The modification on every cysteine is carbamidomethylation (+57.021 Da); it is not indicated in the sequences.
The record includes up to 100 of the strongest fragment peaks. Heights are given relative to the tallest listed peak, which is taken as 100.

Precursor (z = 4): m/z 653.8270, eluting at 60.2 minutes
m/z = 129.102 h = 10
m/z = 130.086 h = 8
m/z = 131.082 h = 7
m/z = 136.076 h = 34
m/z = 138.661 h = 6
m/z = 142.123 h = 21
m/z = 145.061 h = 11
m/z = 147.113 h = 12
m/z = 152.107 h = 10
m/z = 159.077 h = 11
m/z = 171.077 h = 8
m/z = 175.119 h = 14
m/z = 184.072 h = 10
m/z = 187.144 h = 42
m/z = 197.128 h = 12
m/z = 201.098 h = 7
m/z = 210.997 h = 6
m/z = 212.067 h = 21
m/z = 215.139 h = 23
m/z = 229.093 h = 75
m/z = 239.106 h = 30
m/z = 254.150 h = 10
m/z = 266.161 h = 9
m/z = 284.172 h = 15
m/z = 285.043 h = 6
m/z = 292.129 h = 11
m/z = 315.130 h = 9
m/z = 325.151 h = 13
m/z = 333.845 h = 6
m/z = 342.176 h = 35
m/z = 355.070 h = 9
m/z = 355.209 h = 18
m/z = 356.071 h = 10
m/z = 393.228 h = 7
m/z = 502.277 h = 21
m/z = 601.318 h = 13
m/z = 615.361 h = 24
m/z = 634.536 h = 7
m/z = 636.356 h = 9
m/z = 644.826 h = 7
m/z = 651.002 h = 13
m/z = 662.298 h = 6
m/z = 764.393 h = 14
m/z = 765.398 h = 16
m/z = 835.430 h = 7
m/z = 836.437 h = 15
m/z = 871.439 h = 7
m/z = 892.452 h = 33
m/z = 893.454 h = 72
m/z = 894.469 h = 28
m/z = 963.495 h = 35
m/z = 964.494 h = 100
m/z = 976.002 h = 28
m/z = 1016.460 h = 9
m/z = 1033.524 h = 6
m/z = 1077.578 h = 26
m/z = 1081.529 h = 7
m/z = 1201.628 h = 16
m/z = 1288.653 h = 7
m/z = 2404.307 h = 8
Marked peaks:
* 147.113 = y1 +K
* 284.172 = y2 +H
* 355.209 = y3 +A
* 502.277 = y4 +F
* 615.361 = y5 +L
* 1201.628 = y11
* 601.318 = y11²⁺
* 1288.653 = y12 +S
* 644.826 = y12²⁺
* 976.002 = y18²⁺
* 651.002 = y18³⁺
* 1033.524 = y19²⁺ +D
* 215.139 = b2 +LT
* 662.298 = b7
* 129.102 = y1-H2O
* 130.086 = y1-NH3
* 266.161 = y2-H2O
* 197.128 = b2-H2O
* 254.150 = b3-H2O
* 187.144 = a2
* 871.439 = precursor³⁺
Possible peptides:
* LTGSSTDPLVDHTSPSSDSLLFAHK | 0.90
Modifications: none
Chemical formula: C113H178N30O41
Calculated monoisotopic mass: 2611.2766 Da
Precursor error: +0.9 ppm
Explained intensity: 29%
Cleavages seen: 10 of 24
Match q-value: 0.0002
From protein: DNA-dependent protein kinase catalytic subunit (PRKDC, P78527)
Location: 2659-2683
Protein's organism: Homo sapiens
Observed mass: 2611.279 Da
Order not shown by the fragments: L1-T2, G3-T6, P8-T13, P15-L20

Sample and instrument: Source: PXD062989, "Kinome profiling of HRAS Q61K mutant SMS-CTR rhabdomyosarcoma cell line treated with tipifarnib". This one is from Homo sapiens. Sample conditions: strain: SMS-CTR; material: rhabdomyosarcoma cell line; genotype: HRAS Q61K mutant; extract: multiplexed kinase inhibitor bead enrichment. The proteins underwent trypsin digestion. Peptides were fragmented with HCD and the spectra were recorded on Q Exactive HF.